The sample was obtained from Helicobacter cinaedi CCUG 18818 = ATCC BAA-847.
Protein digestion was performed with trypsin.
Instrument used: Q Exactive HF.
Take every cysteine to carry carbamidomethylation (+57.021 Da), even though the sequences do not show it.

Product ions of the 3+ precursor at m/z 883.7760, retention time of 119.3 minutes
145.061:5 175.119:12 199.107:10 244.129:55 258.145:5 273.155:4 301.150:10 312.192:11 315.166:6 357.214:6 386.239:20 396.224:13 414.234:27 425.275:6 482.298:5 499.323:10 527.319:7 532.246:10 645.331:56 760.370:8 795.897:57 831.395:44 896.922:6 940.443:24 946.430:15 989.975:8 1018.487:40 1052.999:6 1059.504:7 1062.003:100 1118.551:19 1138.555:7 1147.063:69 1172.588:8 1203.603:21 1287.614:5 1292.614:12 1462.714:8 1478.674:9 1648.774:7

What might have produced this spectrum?
SGVLGISGVSSDFRDLLDADLGGNER
Est. probability: 99%

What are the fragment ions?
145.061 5 b2
175.119 12 y1
199.107 10 none
244.129 55 b3
258.145 5 internal GIS
273.155 4 none
301.150 10 none
312.192 11 none
315.166 6 internal GISG
357.214 6 b4
386.239 20 a5
396.224 13 b5-H2O
414.234 27 b5
425.275 6 none
482.298 5 none
499.323 10 a6
527.319 7 b6
532.246 10 y5
645.331 56 y6
760.370 8 none
795.897 57 none
831.395 44 y8
896.922 6 y16^2
940.443 24 y17^2
946.430 15 y9
989.975 8 y18^2
1018.487 40 y19^2
1052.999 6 y20-H2O^2
1059.504 7 y10
1062.003 100 y20^2
1118.551 19 y21^2
1138.555 7 none
1147.063 69 y22^2
1172.588 8 y11
1203.603 21 y23^2
1287.614 5 y12
1292.614 12 none
1462.714 8 none
1478.674 9 none
1648.774 7 none

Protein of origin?
Acetate kinase (ackA, A0AAI8MPH9), residues 272 to 297.

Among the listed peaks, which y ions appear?
y1, y5, y6, y8, y9, y10, y11, y12, y16, y17, y18, y19, y20, y21, y22 and y23.